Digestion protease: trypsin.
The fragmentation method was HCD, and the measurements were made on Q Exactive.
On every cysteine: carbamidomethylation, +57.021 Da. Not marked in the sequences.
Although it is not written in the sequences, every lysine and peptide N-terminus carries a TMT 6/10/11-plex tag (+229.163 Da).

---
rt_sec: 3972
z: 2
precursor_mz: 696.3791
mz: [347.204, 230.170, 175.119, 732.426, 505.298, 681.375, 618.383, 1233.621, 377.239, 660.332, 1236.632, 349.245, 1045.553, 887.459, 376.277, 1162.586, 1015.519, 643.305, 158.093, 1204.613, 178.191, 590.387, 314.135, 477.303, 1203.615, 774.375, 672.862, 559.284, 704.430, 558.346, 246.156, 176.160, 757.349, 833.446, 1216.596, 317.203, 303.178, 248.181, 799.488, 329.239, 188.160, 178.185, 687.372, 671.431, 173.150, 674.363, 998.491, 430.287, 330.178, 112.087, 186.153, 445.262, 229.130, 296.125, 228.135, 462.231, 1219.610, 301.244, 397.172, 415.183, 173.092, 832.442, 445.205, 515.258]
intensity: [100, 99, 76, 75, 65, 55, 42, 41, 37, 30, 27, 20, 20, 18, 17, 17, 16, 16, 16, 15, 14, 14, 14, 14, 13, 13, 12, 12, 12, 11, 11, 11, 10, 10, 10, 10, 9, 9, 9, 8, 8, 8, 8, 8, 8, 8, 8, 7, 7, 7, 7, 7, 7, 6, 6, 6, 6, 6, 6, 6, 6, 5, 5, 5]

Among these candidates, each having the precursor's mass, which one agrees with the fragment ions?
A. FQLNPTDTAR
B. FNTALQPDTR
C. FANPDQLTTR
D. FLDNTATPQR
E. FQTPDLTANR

Option A: FQLNPTDTAR. Number of matched b and y ions: 13 for A, 3 for B, 3 for C, 4 for D and 5 for E.

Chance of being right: 99%
Interpreted peaks:
112.087 → imm(R-NH3)
158.093 → y1-NH3
173.092 → int(TA)
175.119 → y1
228.135 → int(LN)
229.130 → y2-NH3
230.170 → intact tag
246.156 → y2
296.125 → int(PTD-H2O)
314.135 → int(PTD)
330.178 → y3-NH3
347.204 → y3
349.245 → a1
377.239 → b1
415.183 → int(PTDT)
445.205 → y4-NH3
462.231 → y4
477.303 → a2
505.298 → b2
590.387 → a3
618.383 → b3
643.305 → y6-NH3
660.332 → y6
687.372 → p-H2O^2+
704.430 → a4
732.426 → b4
757.349 → y7-NH3
774.375 → y7
887.459 → y8
998.491 → y9-NH3
1015.519 → y9
1045.553 → b7